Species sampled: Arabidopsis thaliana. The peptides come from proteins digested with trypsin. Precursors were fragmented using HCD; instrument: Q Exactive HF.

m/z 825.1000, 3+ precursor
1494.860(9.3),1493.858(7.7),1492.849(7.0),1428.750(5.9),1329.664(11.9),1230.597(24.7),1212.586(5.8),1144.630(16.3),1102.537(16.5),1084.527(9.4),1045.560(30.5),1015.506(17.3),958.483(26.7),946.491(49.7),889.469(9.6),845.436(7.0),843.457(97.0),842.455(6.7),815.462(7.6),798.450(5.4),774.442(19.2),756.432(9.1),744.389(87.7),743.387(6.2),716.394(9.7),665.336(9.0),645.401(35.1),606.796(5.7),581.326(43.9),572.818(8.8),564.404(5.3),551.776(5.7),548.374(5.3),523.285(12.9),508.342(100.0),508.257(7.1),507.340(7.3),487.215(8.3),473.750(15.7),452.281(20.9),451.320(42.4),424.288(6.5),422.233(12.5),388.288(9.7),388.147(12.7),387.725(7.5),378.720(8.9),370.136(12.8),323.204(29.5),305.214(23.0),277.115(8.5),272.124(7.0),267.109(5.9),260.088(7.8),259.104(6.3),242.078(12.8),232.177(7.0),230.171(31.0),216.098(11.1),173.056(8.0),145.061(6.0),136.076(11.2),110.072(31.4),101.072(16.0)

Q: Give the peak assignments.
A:
m/z 101.07: immonium Q
m/z 110.07: immonium H
m/z 136.08: immonium Y
m/z 145.06: int(GS)
m/z 173.06: int(N(deam)G)
m/z 216.10: int(SQ)
m/z 242.08: int(N(deam)GS-H2O)
m/z 260.09: int(N(deam)GS)
m/z 267.11: int(EH)
m/z 272.12: int(VN(deam)G)
m/z 305.21: whole tag
m/z 323.20: y3++
m/z 378.72: y4-H2O++
m/z 387.73: y4++
m/z 388.15: int(N(deam)GSQ)
m/z 424.29: a1+
m/z 451.32: y1+
m/z 452.28: b1+
m/z 473.75: y6++
m/z 508.34: y2+
m/z 523.29: y7++
m/z 572.82: y8++
m/z 581.33: b2+
m/z 645.40: y3+
m/z 716.39: a3+
m/z 744.39: b3+
m/z 756.43: y4-H2O+
m/z 774.44: y4+
m/z 815.46: a4+
m/z 843.46: b4+
m/z 889.47: y5+
m/z 946.49: y6+
m/z 958.48: b5+
m/z 1015.51: b6+
m/z 1045.56: y7+
m/z 1084.53: b7-H2O+
m/z 1102.54: b7+
m/z 1144.63: y8+
m/z 1212.59: b8-H2O+
m/z 1230.60: b8+
m/z 1329.66: b9+

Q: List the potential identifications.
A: (tmtpro)-FEYVN(deam)GSQVVVGDEHGK(tmtpro) (prob. 99%)

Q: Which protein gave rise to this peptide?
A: Thiohydroximate-O-sulfate sulfur/sulfate-lyase (nitrile-forming) NSP1 (NSP1, Q9SDM9), residues 41 to 57 (shared; other genes: 3).

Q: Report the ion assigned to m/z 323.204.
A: Peak m/z 323.204 -> y3++: the last 3 residues (HGK), charge 2+.